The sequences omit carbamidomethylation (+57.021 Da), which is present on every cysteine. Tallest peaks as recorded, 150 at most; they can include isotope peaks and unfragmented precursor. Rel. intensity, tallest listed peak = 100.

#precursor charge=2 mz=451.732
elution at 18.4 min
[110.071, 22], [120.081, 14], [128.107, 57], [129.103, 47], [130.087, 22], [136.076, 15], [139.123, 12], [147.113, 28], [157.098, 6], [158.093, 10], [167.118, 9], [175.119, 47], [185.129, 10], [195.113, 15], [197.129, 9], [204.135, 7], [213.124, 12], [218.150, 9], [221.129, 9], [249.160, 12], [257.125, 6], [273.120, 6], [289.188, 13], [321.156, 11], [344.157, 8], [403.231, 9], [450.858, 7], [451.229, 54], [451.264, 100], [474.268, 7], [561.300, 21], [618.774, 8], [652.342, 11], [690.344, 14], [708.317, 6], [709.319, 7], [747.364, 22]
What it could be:
1. [Acetyl]-LGESANAAK (confident, 99%)
Mods: acetylation on the N-terminus; Chemical formula: C37H63N11O15; Monoisotopic mass: 901.4505 Da; Share of listed intensity explained: 45%; Backbone bonds with an ion: 8 of 8; From protein: Sideroflexin-1 (SFXN1, Q9H9B4); Protein positions: 215-223; Species: Homo sapiens; Residues the ladder does not order: none
Peak identities: 128.107 a1; 129.103 y1-H2O; 130.087 y1-NH3; 147.113 y1; 185.129 a2; 195.113 b2-H2O; 213.124 b2; 218.150 y2; 257.125 int ANA; 273.120 int SAN; 289.188 y3; 344.157 int SANA; 403.231 y4; 474.268 y5; 561.300 y6; 690.344 y7; 747.364 y8

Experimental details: Material from Homo sapiens was analysed. The sample was digested using trypsin. Peptide fragmentation: HCD.